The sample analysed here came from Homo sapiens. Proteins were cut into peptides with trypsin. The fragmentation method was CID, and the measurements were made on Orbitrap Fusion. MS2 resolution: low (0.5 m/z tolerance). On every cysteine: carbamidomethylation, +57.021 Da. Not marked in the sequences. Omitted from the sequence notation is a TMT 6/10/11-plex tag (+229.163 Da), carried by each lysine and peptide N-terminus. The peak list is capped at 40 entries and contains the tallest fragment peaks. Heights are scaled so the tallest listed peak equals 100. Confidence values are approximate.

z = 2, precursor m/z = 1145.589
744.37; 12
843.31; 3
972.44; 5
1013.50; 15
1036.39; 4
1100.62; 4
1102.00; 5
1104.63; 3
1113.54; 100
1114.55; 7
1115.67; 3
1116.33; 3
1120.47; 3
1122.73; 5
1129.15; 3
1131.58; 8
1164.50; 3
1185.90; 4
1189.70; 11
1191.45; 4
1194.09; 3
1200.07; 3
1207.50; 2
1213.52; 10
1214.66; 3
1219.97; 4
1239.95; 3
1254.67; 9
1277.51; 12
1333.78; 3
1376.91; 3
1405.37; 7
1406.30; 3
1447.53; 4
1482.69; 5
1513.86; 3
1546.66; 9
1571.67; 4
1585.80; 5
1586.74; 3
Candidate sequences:
- VGVSGDVGLP[Oxidation]GAP[Oxidation]GFP[Oxidation]GVAGM[Oxidation]R (prob. 40%)
- something unlisted (prob. 60%)
Assignments:
1013.50,b9
744.37,b6
1277.51,y13
1546.66,y16
1254.67,b12
1036.39,y10
1447.53,y15
1571.67,b15
843.31,b7
1164.50,y12